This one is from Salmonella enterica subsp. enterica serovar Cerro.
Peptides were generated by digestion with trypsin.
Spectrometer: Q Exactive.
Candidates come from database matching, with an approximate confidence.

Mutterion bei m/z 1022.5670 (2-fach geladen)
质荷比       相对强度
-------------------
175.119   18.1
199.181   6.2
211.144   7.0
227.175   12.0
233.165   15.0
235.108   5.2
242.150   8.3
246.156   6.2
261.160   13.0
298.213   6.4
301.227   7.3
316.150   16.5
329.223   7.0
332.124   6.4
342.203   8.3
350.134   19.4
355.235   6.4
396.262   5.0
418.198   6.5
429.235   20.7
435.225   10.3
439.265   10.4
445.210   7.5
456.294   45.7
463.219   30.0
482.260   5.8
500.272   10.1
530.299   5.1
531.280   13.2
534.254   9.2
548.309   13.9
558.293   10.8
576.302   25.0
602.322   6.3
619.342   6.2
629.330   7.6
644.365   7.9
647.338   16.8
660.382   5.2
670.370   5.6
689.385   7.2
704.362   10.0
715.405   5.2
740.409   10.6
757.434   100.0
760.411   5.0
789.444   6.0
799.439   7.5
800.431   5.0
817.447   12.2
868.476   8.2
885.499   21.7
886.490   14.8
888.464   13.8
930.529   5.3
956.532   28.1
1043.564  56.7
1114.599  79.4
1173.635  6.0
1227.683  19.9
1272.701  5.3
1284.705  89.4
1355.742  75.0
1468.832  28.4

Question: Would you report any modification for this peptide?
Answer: Nope.

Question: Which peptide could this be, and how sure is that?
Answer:
  IFSDLLAGLASAQPGFPLAR	near certain

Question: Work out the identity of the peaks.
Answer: y1 = 175.119, LL-CO internal = 199.181, PL internal = 211.144, LL internal = 227.175, a2 = 233.165, FS internal = 235.108, LAG internal = 242.150, y2 = 246.156, b2 = 261.160, LLA internal = 298.213, SDL internal = 316.150, FSD-H2O internal = 332.124, DLL internal = 342.203, FSD internal = 350.134, LLAG internal = 355.235, SDLL internal = 429.235, a4 = 435.225, y4-NH3 = 439.265, b4-H2O = 445.210, y4 = 456.294, b4 = 463.219, a5 = 548.309, b5-H2O = 558.293, b5 = 576.302, y6 = 660.382, b6 = 689.385, y7-NH3 = 740.409, y7 = 757.434, b8-H2O = 799.439, b8 = 817.447, y8-NH3 = 868.476, y8 = 885.499, b9 = 930.529, y9 = 956.532, y10 = 1043.564, y11 = 1114.599, y12 = 1227.683, y13 = 1284.705, y14 = 1355.742, y15 = 1468.832